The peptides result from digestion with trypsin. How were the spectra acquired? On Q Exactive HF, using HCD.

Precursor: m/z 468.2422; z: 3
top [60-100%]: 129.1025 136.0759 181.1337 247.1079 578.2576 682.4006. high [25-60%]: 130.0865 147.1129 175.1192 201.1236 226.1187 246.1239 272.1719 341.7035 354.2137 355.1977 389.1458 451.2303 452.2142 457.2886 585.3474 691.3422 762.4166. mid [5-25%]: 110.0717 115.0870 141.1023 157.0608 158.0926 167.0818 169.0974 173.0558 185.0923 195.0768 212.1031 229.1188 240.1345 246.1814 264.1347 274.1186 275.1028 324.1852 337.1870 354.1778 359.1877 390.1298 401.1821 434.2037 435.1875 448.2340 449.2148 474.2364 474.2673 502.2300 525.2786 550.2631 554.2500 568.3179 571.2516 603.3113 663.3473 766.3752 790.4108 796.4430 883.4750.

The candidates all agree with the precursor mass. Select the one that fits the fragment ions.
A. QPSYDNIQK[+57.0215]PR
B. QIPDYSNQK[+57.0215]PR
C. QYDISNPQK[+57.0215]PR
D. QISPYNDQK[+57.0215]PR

QYDISNPQK[+57.0215]PR, labeled C.

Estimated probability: 90%
Ions assigned:
682.4006 → y5
136.0759 → immonium Y
175.1192 → y1
272.1719 → y2
389.1458 → b3-H2O
457.2886 → y3
341.7035 → y5^2
585.3474 → y4
275.1028 → b2-NH3
883.4750 → y7
502.2300 → b4-H2O
264.1347 → a2
274.1186 → b2-H2O
568.3179 → y4-NH3
525.2786 → NPQK[+57.0215] internal
158.0926 → y1-NH3
796.4430 → y6
390.1298 → b3-NH3